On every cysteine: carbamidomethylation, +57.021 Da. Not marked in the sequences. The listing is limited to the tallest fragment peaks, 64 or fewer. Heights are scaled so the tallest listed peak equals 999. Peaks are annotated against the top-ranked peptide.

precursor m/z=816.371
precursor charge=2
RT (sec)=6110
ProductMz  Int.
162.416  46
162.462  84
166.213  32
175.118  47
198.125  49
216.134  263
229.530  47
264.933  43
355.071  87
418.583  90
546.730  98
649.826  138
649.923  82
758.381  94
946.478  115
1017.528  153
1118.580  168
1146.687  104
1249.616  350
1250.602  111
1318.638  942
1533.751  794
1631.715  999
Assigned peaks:
y1 +R	175.118
y8	946.478
y9 +A	1017.528
y10 +T	1118.580
y11 +M	1249.616
b2 +SK	216.134
y12-H3PO4	1318.638
b2-H2O	198.125
Shortlist:
1. SKS[Phospho]MTAELEELASR, 85%
Chemical formula: C63H111N18O28PS; Matched intensity: 42%; Cleavages seen: 6 of 13; Measured neutral mass: 1630.727 Da; Order not shown by the fragments: S1-K2, E7-S13

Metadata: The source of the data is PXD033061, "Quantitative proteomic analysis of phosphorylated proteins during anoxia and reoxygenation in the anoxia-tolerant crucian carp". Sample organism: Carassius carassius. The sample: material: brain; extract: phosphopeptides (TiO2 enrichment). Cleaved with trypsin. Acquired on Q Exactive.